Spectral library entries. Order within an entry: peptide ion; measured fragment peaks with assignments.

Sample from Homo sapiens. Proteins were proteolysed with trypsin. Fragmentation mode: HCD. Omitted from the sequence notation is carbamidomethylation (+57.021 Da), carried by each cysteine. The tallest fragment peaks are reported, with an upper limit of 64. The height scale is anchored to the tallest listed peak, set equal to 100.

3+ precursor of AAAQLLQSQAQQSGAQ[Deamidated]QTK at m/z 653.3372
[
115.087[10] [a2+]
129.067[8] [GA internal]
143.082[24] [b2+]
147.113[7] [y1+]
198.088[7] [QS-H2O internal]
200.103[40] [AQ internal]
214.119[14] [b3+]
216.098[26] [QS internal]
231.146[10]
240.099[9]
242.150[14] [QL internal]
248.161[15] [y2+]
257.125[6] [QQ internal]
271.140[11] [AAQ internal]
287.135[9] [SQA internal]
311.136[6]
313.188[11] [AQL internal]
326.147[7] [QSQ-H2O internal]
327.131[11]
328.164[9] [QAQ internal]
342.178[29] [b4+]
344.157[6] [QSQ internal]
358.209[8] [y3-H2O+]
359.192[9] [y3-NH3+]
367.197[10]
376.218[14] [y3+]
384.226[9] [AAQL internal]
398.168[8]
409.246[8]
410.239[10]
415.193[14] [QSQA internal]
415.707[10] [y8-H2O++]
427.270[12] [a5+]
438.237[10] [b5-NH3+]
439.235[6]
455.261[34] [b5+]
479.734[13] [y9-H2O++]
480.293[9]
491.770[6]
497.308[7]
505.263[20] [y4+]
523.326[8]
526.227[7]
543.252[11]
568.346[37] [b6+]
576.299[15] [y5+]
633.322[60] [y6+]
686.828[12] [y13-H2O++]
687.325[12] [y13-NH3++]
696.406[18] [b7+]
702.347[9] [y7-H2O+]
720.354[100] [y7+]
752.382[7] [y14++]
830.398[17] [y8-H2O+]
831.388[45] [y8-NH3+]
848.412[45] [y8+]
911.507[9]
958.460[7] [y9-H2O+]
959.447[24] [y9-NH3+]
976.474[20] [y9+]
982.534[9] [b10+]
1030.485[7] [y10-NH3+]
1047.514[27] [y10+]
1262.602[8] [y12+]
]
Match probability: 0.99